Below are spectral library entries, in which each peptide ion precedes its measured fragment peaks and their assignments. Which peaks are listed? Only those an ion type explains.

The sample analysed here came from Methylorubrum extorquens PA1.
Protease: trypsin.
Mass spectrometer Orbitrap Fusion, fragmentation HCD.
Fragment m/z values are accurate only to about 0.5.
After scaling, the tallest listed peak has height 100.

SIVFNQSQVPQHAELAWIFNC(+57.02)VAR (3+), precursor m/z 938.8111
120.24 ... 12% = imm F; 173.18 ... 63% = a2; 175.13 ... 13% = y1; 201.12 ... 100% = b2; 300.14 ... 42% = b3; 505.20 ... 13% = y4;
561.26 ... 11% = b5; 619.44 ... 26% = y5; 766.55 ... 51% = y6; 767.61 ... 17% = y6 M+1; 776.70 ... 27% = b7; 879.59 ... 48% = y7;
880.54 ... 17% = y7 M+1; 906.74 ... 80% = y15++; 1003.59 ... 11% = b9; 1065.73 ... 39% = y8; 1066.56 ... 16% = y8 M+1; 1136.69 ... 26% = y9;
1137.62 ... 22% = y9 M+1; 1249.82 ... 31% = y10; 1258.44 ... 23% = y21++
Confidence: high

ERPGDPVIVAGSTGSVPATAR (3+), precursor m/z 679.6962
175.14 ... 20% = y1; 482.50 ... 54% = b9++; 515.30 ... 100% = y5; 516.30 ... 26% = y5 M+1; 518.04 ... 41% = b10++; 555.24 ... 20% = b5;
614.28 ... 42% = y6; 701.33 ... 26% = y7; 712.49 ... 29% = b15++; 751.43 ... 75% = b7; 758.51 ... 67% = y8; 759.64 ... 41% = y8 M+1;
859.47 ... 19% = y9; 864.64 ... 72% = b8; 865.51 ... 31% = b8 M+1; 946.49 ... 17% = y10 or b9-NH3; 1003.57 ... 29% = y11
Confidence: high

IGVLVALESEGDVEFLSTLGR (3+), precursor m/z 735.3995
120.11 ... 67% = imm F; 232.12 ... 22% = y2; 270.15 ... 19% = b3; 462.06 ... 40% = y8++; 482.29 ... 30% = b5; 497.29 ... 37% = b10-H2O++;
533.37 ... 100% = y5; 641.99 ... 34% = b13++; 646.51 ... 77% = y6; 647.42 ... 35% = y6 M+1; 661.71 ... 22% = y12++; 705.55 ... 76% = y13++;
793.53 ... 43% = y7; 922.57 ... 27% = y8; 1183.69 ... 20% = b12
Confidence: high

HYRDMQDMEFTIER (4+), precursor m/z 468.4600
120.20 ... 42% = imm F; 136.26 ... 12% = imm Y; 175.15 ... 27% = y1; 304.10 ... 13% = y2; 416.41 ... 11% = b6++; 417.46 ... 39% = y3;
463.30 ... 11% = y7++; 464.20 ... 19% = parent-H2O++++; 473.86 ... 100% = b7++; 518.32 ... 21% = y4; 539.41 ... 29% = b8++; 572.15 ... 12% = b4;
603.89 ... 43% = b9++; 665.26 ... 15% = y5
Confidence: high

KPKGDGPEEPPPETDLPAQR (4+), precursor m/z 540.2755
175.16 ... 5% = y1; 226.22 ... 8% = b2; 236.18 ... 33% = y4++; 286.15 ... 5% = y2-NH3; 374.22 ... 18% = y3; 469.83 ... 27% = b9++;
471.20 ... 100% = y4; 472.24 ... 26% = y4 M+1; 487.46 ... 18% = b14+++; 518.23 ... 33% = b10++; 526.20 ... 5% = b5; 567.02 ... 34% = b11++;
584.39 ... 14% = y5; 615.54 ... 7% = b12++; 680.07 ... 18% = b13++; 699.49 ... 13% = y6; 788.13 ... 40% = b15++; 800.43 ... 5% = y7;
938.53 ... 21% = b9; 939.45 ... 6% = b9 M+1; 1035.62 ... 5% = b10
Confidence: high

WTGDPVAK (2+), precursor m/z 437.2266
129.19 ... 56% = y1-H2O; 130.08 ... 86% = y1-NH3; 147.08 ... 23% = y1; 218.19 ... 52% = y2; 260.13 ... 10% = a2; 271.14 ... 15% = b2-NH3;
288.14 ... 19% = b2; 414.19 ... 100% = y4; 415.10 ... 30% = y4 M+1; 586.37 ... 44% = y6; 587.38 ... 9% = y6 M+1; 687.40 ... 48% = y7;
688.42 ... 19% = y7 M+1
Confidence: high